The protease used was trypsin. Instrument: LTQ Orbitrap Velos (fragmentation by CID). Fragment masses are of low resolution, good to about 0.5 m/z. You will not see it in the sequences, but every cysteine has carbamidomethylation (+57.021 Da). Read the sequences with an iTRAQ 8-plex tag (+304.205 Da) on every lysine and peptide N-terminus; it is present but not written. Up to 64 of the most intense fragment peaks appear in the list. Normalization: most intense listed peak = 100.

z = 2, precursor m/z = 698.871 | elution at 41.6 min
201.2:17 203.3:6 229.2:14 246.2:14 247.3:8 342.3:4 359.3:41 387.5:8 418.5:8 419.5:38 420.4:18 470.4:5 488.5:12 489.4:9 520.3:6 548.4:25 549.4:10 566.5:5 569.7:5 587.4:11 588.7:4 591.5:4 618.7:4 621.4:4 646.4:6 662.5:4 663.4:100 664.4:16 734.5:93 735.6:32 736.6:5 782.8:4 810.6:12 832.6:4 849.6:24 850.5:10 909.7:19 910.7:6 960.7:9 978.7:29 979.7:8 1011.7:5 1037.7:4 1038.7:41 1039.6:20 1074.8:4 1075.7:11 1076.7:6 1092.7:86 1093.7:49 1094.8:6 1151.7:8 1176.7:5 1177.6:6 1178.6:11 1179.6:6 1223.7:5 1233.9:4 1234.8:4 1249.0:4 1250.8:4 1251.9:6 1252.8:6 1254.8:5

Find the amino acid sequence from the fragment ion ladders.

Converting the precursor at m/z 698.871 (2+) to neutral mass gives 1395.727 Da.

From the C-terminus, the y series, with water plus one proton (19.018) as its origin:
y2 246.2: +227.2 = a gap consistent with A + R, or L/I + N, or Q + V
y3 359.3: +113.1 = L/I
y4 488.5: +129.2 = E
y5 587.4: +98.9 = V
y6 734.5: +147.1 = F
y7 849.6: +115.1 = D
y8 978.7: +129.1 = E
Delta (MH+ - last y): 418.0 = N with the terminal +304.21

b ladder, starting at 1.007 for a proton, read from the N-terminus:
b1 419.5: +418.5 = N with the terminal +304.21
b2 548.4: +128.9 = E
b3 663.4: +115.0 = D
b4 810.6: +147.2 = F
b5 909.7: +99.1 = V
b6 1038.7: +129.0 = E
b7 1151.7: +113.0 = L/I
Delta mass, final b ion to full peptide (MH+ minus water): 227.0 = a gap consistent with A + R, or L/I + N, or Q + V

These singly charged ions give only part of the sequence: NEDFVEL<227.2>. L is written for L/I.

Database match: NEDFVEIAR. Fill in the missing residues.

Gap 227.2 -> AR (227.138)
The whole peptide comes to 1395.730 Da, against 1395.727 measured.

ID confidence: 99%
Peak annotations:
- y2-17, 229.2
- y2, 246.2
- y3-17, 342.3
- y3, 359.3
- b1, 419.5
- y4-18, 470.4
- y4, 488.5
- b2, 548.4
- b2 isotope, 549.4
- y5, 587.4
- b3-17, 646.4
- b3, 663.4
- b3 isotope, 664.4
- y6, 734.5
- y6 isotope, 735.6
- b4, 810.6
- y7-17, 832.6
- y7, 849.6
- y7 isotope, 850.5
- b5, 909.7
- b5 isotope, 910.7
- y8, 978.7
- y8 isotope, 979.7
- b6, 1038.7
- b6 isotope, 1039.6
- b7, 1151.7